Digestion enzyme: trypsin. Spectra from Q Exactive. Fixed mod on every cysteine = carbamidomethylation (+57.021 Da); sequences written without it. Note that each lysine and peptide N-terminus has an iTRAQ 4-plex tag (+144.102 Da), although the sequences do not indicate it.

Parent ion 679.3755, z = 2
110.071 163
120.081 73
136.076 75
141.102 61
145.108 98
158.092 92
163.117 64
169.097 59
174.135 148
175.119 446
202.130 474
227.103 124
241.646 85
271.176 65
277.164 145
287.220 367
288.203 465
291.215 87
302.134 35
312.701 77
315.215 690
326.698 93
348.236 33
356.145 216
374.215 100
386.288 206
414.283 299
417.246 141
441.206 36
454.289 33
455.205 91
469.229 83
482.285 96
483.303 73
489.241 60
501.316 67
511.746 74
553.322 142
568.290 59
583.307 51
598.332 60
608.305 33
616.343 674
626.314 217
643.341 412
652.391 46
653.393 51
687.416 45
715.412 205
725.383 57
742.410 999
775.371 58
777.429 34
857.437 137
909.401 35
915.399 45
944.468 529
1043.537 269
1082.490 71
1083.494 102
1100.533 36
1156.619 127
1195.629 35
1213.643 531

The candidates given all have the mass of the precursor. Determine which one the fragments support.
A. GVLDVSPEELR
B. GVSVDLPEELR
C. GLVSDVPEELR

C

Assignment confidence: 99%
Annotation: y6 (742.410), b2 (315.215), b5 (616.343), y8 (944.468), b1 (202.130), y2 (288.203), y1 (175.119), y5 (643.341), a2 (287.220), b3 (414.283), y9 (1043.537), y5-NH3 (626.314), int. PEE (356.145), a3 (386.288), b6 (715.412), a1 (174.135), y3 (417.246), y7 (857.437), y10 (1156.619), int. PE (227.103), tag ion (145.108), y1-NH3 (158.092), int. PEEL (469.229), b4-H2O (483.303), b4 (501.316), y2-NH3 (271.176), b5-H2O (598.332), y6-NH3 (725.383), a6 (687.416), int. VSD (302.134)